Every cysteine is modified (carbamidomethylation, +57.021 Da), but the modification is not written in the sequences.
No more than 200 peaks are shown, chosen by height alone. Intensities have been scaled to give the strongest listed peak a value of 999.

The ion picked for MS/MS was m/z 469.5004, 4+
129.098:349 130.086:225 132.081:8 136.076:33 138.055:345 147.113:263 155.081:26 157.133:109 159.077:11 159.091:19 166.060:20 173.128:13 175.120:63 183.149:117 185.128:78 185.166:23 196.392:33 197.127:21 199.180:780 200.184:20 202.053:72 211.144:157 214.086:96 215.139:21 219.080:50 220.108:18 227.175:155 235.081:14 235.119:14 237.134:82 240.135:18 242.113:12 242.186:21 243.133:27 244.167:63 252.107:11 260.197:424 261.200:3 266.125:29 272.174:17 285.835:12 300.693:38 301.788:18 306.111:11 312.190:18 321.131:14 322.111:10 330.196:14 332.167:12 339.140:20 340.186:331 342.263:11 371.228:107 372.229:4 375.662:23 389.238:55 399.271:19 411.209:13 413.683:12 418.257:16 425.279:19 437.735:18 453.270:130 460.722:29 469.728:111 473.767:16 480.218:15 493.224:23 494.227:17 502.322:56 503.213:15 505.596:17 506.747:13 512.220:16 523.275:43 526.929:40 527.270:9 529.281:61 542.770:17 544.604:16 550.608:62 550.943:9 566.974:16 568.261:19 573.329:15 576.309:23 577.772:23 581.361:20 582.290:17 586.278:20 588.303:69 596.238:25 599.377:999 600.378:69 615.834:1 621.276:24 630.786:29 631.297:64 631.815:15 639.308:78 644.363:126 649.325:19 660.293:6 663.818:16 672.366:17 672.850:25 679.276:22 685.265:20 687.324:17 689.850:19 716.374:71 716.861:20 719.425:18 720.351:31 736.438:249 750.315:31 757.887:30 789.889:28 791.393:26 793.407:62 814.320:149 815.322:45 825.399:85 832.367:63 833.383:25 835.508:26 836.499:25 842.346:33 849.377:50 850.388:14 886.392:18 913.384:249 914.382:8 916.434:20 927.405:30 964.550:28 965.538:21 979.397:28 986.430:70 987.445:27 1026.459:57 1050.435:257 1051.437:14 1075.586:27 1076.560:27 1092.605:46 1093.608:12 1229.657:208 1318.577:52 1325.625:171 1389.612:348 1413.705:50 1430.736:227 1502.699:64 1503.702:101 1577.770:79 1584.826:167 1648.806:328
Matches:
#1 LLAM[Oxidation]SNHQEVHPLELK - 99%
Modifications: oxidation on M4; Monoisotopic mass: 1873.9720 Da; Precursor error: +0.3 ppm; Share of listed intensity explained: 52%; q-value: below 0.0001; Protein match: SET domain-containing protein (SMACR_08107, A0A8S8ZB36); Protein positions: 263-278; Residues the ladder does not order: none
Peak identities: [(130.086, "y1-NH3"), (147.113, "y1"), (157.133, "internal LA-CO"), (183.149, "internal PL-CO"), (185.128, "internal LA"), (199.180, "a2"), (200.184, "a2 13C"), (211.144, "internal PL"), (215.139, "internal LE-CO"), (219.080, "internal AM[Oxidation]"), (227.175, "b2"), (235.119, "internal HP"), (237.134, "internal VH"), (242.186, "y2-H2O"), (243.133, "internal LE"), (252.107, "internal NH"), (260.197, "y2"), (261.200, "y2 13C"), (266.125, "internal HQ"), (306.111, "internal AM[Oxidation]S"), (321.131, "internal SNH-H2O"), (339.140, "internal SNH"), (340.186, "internal PLE"), (371.228, "y3-H2O"), (372.229, "y3-H2O 13C"), (389.238, "y3"), (418.257, "y7++"), (453.270, "internal PLEL"), (473.767, "y8-H2O++"), (502.322, "y4"), (581.361, "y5-H2O"), (599.377, "y5"), (600.378, "y5 13C"), (672.366, "y11++"), (687.324, "b12++"), (736.438, "y6"), (835.508, "y7"), (964.550, "y8"), (1075.586, "y9-NH3"), (1092.605, "y9"), (1093.608, "y9 13C"), (1229.657, "y10"), (1413.705, "y12-NH3"), (1430.736, "y12"), (1577.770, "y13"), (1648.806, "y14")]

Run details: The sample was taken from Sordaria macrospora. Conditions of this sample: strain: R19027 (wild type); genotype: wild type; genome: PRJNA391581; material: mycelium; time: 7 days; medium: BMM liquid medium; method: trypsin digestion, pH 8. Digestion enzyme: trypsin.